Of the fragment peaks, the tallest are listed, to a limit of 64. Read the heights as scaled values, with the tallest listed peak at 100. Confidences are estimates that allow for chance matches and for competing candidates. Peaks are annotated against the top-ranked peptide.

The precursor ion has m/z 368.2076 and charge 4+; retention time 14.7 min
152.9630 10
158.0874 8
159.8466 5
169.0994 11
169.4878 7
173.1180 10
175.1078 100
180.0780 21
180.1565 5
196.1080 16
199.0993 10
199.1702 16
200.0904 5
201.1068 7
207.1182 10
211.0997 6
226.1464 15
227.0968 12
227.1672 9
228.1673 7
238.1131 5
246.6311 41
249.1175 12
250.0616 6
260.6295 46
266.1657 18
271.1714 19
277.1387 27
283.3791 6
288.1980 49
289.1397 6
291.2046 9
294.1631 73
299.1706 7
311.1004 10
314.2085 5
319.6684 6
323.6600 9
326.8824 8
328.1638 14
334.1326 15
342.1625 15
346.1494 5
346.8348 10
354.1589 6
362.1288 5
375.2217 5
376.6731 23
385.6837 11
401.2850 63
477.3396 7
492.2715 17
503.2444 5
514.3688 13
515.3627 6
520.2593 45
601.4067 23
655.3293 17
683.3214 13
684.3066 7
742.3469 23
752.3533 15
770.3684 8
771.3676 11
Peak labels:
* 288.20 = y2 +LR
* 401.29 = y3 +L
* 514.37 = y4 +L
* 601.41 = y5 +S
* 294.16 = b2 +RH
* 520.26 = b4 +PE
* 260.63 = b4²⁺
* 683.32 = b5 +Y
* 342.16 = b5²⁺
* 770.37 = b6 +S
* 385.68 = b6²⁺
* 271.17 = y2-NH3
* 277.14 = b2-NH3
* 503.24 = b4-NH3
* 752.35 = b6-H2O
* 376.67 = b6-H2O²⁺
* 266.17 = a2
* 655.33 = a5
* 314.21 = internal SLL
Leading candidate: RHPEYSVSLLLR
Match probability: 99%
PTMs: none; Calculated monoisotopic mass: 1468.8150 Da; Cleavages seen: 8 of 11; Residues whose order the peaks leave open: R1-H2, P3-E4, L11-R12

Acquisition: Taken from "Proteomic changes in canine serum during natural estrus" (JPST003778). Conditions of this sample: organism: Canis lupus familiaris; material: serum. The digest was prepared with trypsin.